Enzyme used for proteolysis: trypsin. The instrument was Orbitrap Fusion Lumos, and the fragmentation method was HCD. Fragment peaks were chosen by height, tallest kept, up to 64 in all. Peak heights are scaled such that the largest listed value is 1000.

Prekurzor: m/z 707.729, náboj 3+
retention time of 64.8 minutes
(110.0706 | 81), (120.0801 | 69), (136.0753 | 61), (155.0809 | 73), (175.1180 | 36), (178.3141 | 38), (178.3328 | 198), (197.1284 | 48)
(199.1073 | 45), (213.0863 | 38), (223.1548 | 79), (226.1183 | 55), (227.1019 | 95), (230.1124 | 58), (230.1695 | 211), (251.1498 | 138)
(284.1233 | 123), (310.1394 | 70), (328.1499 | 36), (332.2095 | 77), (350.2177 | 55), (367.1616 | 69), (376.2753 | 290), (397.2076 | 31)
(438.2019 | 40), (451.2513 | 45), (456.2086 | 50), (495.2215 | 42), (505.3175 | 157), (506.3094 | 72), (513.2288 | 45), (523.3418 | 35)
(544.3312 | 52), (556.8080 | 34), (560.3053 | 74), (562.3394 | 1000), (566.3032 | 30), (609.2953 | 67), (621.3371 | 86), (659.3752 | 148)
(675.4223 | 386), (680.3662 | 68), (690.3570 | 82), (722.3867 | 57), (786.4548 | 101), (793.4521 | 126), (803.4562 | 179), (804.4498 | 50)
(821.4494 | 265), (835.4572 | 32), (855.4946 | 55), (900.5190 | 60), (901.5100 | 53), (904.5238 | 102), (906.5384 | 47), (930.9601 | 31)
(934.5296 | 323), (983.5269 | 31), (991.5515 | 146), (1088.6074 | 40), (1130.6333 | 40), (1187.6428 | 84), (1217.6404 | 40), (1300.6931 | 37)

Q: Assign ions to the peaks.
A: 110.0706: imm H; 155.0809: int. GP; 199.1073: int. PE-CO; 223.1548: a2+; 227.1019: int. PE; 230.1124: int. TQ; 230.1695: whole tag; 251.1498: b2+; 284.1233: int. GPE; 310.1394: int. PET-H2O; 328.1499: int. PET; 332.2095: b3-H2O+; 350.2177: b3+; 376.2753: y1+; 397.2076: int. IGPE; 456.2086: int. PETQ; 505.3175: y2+; 506.3094: b5+; 544.3312: y3-H2O+; 556.8080: y8-H2O++; 562.3394: y3+; 621.3371: b6+; 675.4223: y4+; 690.3570: b7-H2O+; 786.4548: y5-NH3+; 793.4521: a8+; 821.4494: b8+; 904.5238: y6+; 906.5384: a9+; 934.5296: b9+; 991.5515: b10+; 1088.6074: b11+; 1130.6333: y8+; 1187.6428: y9+; 1217.6404: b12+; 1300.6931: b13-H2O+

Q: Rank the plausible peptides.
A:
#1 HLVGVDSLIGPETQIGEK(+229.16) (confidence 0.99)

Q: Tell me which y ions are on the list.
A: y1, y2, y3, y4, y6, y8 and y9.

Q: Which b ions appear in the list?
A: b2, b3, b5, b6, b8, b9, b10, b11 and b12.

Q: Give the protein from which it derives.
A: Translation initiation factor eIF2B subunit gamma (EIF2B3, Q9NR50), residues 350 to 367.

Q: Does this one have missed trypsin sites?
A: None.